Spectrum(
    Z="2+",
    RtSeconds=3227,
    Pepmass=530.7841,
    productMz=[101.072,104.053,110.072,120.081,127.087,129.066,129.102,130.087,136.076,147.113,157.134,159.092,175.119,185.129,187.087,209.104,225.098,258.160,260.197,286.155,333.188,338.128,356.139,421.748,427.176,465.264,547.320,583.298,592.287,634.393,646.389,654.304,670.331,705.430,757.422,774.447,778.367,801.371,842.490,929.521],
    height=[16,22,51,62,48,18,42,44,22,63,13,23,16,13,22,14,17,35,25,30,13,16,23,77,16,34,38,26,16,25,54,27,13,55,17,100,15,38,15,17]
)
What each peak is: 147.113 y1 | 260.197 y2 | 634.393 y5 | 705.430 y6 | 842.490 y7 | 421.748 y7++ | 929.521 y8 | 465.264 y8++ | 356.139 b3 | 427.176 b4 | 654.304 b6 | 801.371 b7 | 129.102 y1-H2O | 130.087 y1-NH3 | 338.128 b3-H2O | 157.134 internal-AL-CO | 185.129 internal-AL | 209.104 internal-HA | 225.098 internal-SH | 104.053 M immonium | 110.072 H immonium | 120.081 F immonium
What it could be: {"MSHALNFIK": "confident, 99%"}
Modifications: none; Molecular formula: C48H77N13O12S; Mass error: +0.1 ppm; Share of listed intensity explained: 58%; Taxon: Homo sapiens; Precursor neutral mass: 1059.554 Da; Residues whose order the peaks leave open: L5-N6

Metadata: Taxon: Homo sapiens. Conditions of this sample: material: kidney tissue; method: LC-MS/MS, Q Exactive HF. Method used for fragmentation: HCD.